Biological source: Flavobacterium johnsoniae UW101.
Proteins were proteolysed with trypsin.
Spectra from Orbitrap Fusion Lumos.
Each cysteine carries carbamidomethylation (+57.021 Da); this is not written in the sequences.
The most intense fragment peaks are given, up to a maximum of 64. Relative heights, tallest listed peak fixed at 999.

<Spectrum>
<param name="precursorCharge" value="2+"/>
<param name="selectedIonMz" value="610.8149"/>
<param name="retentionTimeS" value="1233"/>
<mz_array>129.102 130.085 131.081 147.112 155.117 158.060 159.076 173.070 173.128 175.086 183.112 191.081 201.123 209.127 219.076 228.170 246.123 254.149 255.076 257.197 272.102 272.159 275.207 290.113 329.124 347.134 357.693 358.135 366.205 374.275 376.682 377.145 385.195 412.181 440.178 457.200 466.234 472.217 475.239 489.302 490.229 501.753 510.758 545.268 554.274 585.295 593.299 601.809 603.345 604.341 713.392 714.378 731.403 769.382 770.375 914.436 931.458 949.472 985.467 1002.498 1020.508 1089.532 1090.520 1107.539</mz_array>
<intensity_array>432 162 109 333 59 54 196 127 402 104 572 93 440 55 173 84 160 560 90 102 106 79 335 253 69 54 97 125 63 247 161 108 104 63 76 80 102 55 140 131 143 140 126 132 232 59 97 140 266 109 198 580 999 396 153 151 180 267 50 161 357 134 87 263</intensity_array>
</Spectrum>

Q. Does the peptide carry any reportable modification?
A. Yes, this peptide carries dioxidation on W4.

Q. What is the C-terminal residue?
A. It is lysine (K).

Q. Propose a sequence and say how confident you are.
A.
1. LSAW[Dioxidation]QNDVKK (good)

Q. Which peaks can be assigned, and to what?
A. y1-H2O+ at 129.102 | y1-NH3+ at 130.085 | int. SA-CO at 131.081 | y1+ at 147.112 | int. SA at 159.076 | a2+ at 173.128 | b2-H2O+ at 183.112 | b2+ at 201.123 | int. VK at 228.170 | b3-H2O+ at 254.149 | y2-H2O+ at 257.197 | b3+ at 272.159 | y2+ at 275.207 | int. AW[Dioxidation] at 290.113 | int. W[Dioxidation]Q at 347.134 | y6-NH3++ at 357.693 | int. QND at 358.135 | y6++ at 366.205 | y3+ at 374.275 | int. SAW[Dioxidation] at 377.145 | int. QNDV at 457.200 | y7-H2O++ at 466.234 | b4-H2O+ at 472.217 | y7++ at 475.239 | y4+ at 489.302 | b4+ at 490.229 | y8-H2O++ at 501.753 | y8++ at 510.758 | y9-H2O++ at 545.268 | y9++ at 554.274 | precursor-H2O++ at 601.809 | y5+ at 603.345 | y6-H2O+ at 713.392 | y6-NH3+ at 714.378 | y6+ at 731.403 | y7-H2O+ at 931.458 | y7+ at 949.472 | y8-H2O+ at 1002.498 | y8+ at 1020.508 | y9-H2O+ at 1089.532 | y9-NH3+ at 1090.520 | y9+ at 1107.539

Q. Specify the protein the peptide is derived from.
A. GldM (gldM, A5FIT0), residues 204 to 213.

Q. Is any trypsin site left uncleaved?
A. 1 missed: after K9.

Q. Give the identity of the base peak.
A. m/z 731.403 is labelled y6+, which refers to the last 6 residues (QNDVKK), charge 1+.